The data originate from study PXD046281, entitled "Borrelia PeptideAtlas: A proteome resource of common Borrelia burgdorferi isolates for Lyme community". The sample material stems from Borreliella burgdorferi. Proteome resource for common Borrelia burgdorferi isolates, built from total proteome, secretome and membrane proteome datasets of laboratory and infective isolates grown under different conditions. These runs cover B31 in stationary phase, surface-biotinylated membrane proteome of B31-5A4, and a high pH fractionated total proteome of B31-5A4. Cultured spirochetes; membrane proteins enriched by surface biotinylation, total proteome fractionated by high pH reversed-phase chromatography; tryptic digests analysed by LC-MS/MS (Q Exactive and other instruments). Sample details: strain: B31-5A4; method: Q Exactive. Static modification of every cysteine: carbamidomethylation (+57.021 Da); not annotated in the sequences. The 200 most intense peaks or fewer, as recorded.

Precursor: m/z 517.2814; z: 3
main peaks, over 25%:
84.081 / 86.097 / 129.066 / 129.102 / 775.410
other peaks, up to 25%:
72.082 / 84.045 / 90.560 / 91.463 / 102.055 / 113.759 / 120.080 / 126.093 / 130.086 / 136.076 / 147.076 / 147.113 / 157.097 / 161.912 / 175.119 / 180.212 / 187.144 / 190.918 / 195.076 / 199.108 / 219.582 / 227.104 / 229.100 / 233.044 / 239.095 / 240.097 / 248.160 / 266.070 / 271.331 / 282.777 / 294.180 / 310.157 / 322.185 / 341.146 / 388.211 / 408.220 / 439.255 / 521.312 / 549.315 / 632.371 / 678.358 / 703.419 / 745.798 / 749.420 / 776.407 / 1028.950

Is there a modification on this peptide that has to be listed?
Modifications to report: none.

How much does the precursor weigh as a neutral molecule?
The value is 1548.822 Da, the product of (m/z − 1.00728) and 3.

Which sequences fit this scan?
  VCKEGVKEVLNFK (prob. 0.99)

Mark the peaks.
147.113  y1
294.180  y2
408.220  y3
521.312  y4
749.420  y6
439.255  y7^2+
388.211  b3
129.102  y1-H2O
130.086  y1-NH3
72.082  immonium V
84.045  immonium E-H2O
84.081  immonium K-NH3
86.097  immonium L/I
102.055  immonium E
120.080  immonium F